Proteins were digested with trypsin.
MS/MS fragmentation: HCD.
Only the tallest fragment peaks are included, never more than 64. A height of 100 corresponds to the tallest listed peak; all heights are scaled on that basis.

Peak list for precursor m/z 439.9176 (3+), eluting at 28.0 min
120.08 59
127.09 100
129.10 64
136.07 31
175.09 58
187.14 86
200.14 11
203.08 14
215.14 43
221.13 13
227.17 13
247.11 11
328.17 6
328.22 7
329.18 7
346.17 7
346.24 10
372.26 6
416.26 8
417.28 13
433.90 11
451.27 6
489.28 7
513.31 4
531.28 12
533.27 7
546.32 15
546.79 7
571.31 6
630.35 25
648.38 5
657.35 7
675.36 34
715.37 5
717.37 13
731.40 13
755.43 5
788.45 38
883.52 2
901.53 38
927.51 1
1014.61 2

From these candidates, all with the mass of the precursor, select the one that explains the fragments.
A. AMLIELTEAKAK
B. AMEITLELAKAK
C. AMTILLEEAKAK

The peptide is AMTILLEEAKAK (C). Matched b and y ions: 4 for A, 3 for B and 9 for C.

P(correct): 99%
Peak identities: 129.10 = y1-18; 175.09 = a2; 200.14 = y2-18; 203.08 = b2; 328.17 = int. MTI-18; 328.22 = int. TIL; 329.18 = y6-18(2+); 346.17 = int. MTI; 346.24 = y3; 417.28 = y4; 451.27 = y8(2+); 546.32 = y5; 657.35 = y6-18; 675.36 = y6; 788.45 = y7; 883.52 = y8-18; 901.53 = y8; 1014.61 = y9